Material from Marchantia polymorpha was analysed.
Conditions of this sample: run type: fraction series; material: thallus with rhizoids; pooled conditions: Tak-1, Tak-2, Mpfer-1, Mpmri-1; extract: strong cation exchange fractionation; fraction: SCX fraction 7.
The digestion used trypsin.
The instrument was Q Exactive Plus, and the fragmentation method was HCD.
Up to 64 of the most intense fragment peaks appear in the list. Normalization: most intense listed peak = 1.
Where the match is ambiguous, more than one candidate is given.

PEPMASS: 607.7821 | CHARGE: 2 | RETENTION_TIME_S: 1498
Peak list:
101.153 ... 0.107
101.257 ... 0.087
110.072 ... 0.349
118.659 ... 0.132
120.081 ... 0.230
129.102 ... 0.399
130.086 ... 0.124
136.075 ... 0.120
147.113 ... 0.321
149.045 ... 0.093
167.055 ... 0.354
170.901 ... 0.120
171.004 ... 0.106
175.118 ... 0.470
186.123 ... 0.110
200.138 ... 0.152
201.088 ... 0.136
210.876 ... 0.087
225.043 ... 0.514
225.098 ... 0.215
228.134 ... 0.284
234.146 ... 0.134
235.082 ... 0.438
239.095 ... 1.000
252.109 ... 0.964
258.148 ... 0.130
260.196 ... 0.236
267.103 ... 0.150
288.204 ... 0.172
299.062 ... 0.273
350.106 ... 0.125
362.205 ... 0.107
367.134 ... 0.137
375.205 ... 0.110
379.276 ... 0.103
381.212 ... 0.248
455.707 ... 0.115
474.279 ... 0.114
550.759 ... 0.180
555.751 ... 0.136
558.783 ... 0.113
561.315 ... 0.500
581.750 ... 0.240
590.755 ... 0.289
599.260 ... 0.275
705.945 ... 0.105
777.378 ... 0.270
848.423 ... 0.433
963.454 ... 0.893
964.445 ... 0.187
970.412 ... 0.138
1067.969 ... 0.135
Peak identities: 175.118 is y1 | 561.315 is y5 | 777.378 is y7 | 848.423 is y8 | 963.454 is y9 | 550.759 is y10 2+ | 252.109 is b2 | 367.134 is b3 | 235.082 is b2-NH3 | 350.106 is b3-NH3 | 599.260 is parent-NH3 2+ | 110.072 is imm(H) | 120.081 is imm(F)
Proposed sequence: NHDASEPAFAR (prob. 99%)
Modifications: none | Monoisotopic mass: 1213.5476 Da | Matched intensity: 41% | Backbone bonds with an ion: 6 of 10 | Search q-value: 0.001 | Stretches of unproven order: S5-E6, P7-A10